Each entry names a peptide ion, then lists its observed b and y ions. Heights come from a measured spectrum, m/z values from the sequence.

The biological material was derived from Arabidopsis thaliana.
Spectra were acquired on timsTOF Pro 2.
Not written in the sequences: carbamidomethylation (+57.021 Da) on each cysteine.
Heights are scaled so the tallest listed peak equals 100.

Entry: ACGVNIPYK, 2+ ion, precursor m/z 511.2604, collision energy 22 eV
232.075 61 b2
289.096 19 b3
388.165 45 b4
407.229 94 y3
520.313 25 y4
615.292 56 b6
634.356 59 y5
733.424 20 y6
790.446 100 y7
875.408 29 b8

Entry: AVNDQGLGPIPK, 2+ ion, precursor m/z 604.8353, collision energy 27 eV
244.166 77 y2
357.250 57 y3
400.183 84 b4
511.324 84 y5
528.241 43 b5
585.263 40 b6
624.408 100 y6
681.429 40 y7
698.347 55 b7
755.368 7 b8
809.488 43 y8
924.515 64 y9
965.505 57 b10
1038.558 40 y10

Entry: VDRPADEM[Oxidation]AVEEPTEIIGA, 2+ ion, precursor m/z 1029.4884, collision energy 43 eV
260.160 55 y3
371.204 100 b3
654.321 48 b6
700.388 15 y7
783.363 23 b7
829.430 28 y8
958.473 32 y9
1001.436 44 b9
1100.504 41 b10
1229.547 54 b11
1358.589 21 b12
1685.732 58 b15

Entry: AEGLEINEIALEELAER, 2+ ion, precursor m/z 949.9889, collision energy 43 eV
258.108 67 b3
371.193 73 b4
500.235 100 b5
613.319 88 b6
617.325 68 y5
727.362 36 b7
746.368 96 y6
856.405 54 b8
859.452 36 y7
930.489 40 y8
1040.526 26 b10
1043.573 41 y9
1172.616 6 y10
1286.659 34 y11
1399.743 38 y12
1528.785 26 y13

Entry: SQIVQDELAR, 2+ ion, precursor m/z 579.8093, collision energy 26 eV
329.182 46 b3
428.250 28 b4
488.283 40 y4
556.309 71 b5
603.310 100 y5
731.368 34 y6
830.437 69 y7
943.521 18 y8

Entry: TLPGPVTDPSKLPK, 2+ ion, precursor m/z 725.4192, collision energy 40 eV
244.166 82 y2
669.429 100 y6
784.456 41 y7
878.462 13 b9
885.504 59 y8
984.572 22 y9
1081.625 16 y10
1138.647 12 y11
1235.699 41 y12

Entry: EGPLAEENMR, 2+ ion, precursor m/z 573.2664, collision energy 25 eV
284.124 36 b3
420.202 34 y3
468.245 50 b5
549.245 52 y4
678.288 49 y5
726.330 42 b7
749.325 100 y6
862.409 45 y7
959.461 30 y8
971.414 25 b9
1016.483 34 y9

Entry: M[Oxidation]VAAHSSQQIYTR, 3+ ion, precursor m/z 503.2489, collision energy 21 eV
439.230 73 y3
478.716 86 b9²⁺
526.244 39 b5
552.314 91 y4
560.281 73 y9²⁺
595.799 91 y10²⁺
613.276 48 b6
631.318 100 y11²⁺
680.373 83 y5
680.852 80 y12²⁺
700.308 7 b7
895.463 20 y7
982.495 28 y8
1069.510 30 b10

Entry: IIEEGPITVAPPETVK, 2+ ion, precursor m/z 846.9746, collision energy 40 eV
227.175 70 b2
356.218 54 b3
485.261 81 b4
542.282 53 b5
639.335 15 b6
670.377 54 y6
741.414 100 y7
752.419 41 b7
840.483 40 y8
853.467 45 b8
941.530 51 y9
952.535 61 b9
1023.572 40 b10
1151.667 40 y11
1208.688 32 y12
1337.731 33 y13

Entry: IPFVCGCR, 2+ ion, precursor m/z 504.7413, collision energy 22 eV
457.281 37 b4
552.202 61 y4
651.270 39 y5
674.333 38 b6
798.339 100 y6
895.391 31 y7

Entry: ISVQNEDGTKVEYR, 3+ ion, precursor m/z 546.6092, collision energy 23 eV
426.732 73 y7²⁺
484.246 45 y8²⁺
542.293 22 b5
548.767 42 y9²⁺
566.293 43 y4
605.789 55 y10²⁺
650.823 93 b12²⁺
669.818 60 y11²⁺
671.336 57 b6
694.388 45 y5
719.352 41 y12²⁺
762.868 100 y13²⁺
852.457 52 y7

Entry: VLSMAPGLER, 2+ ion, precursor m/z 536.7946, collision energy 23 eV
502.269 59 b5
571.320 59 y5
642.357 100 y6
773.397 27 y7
860.429 33 y8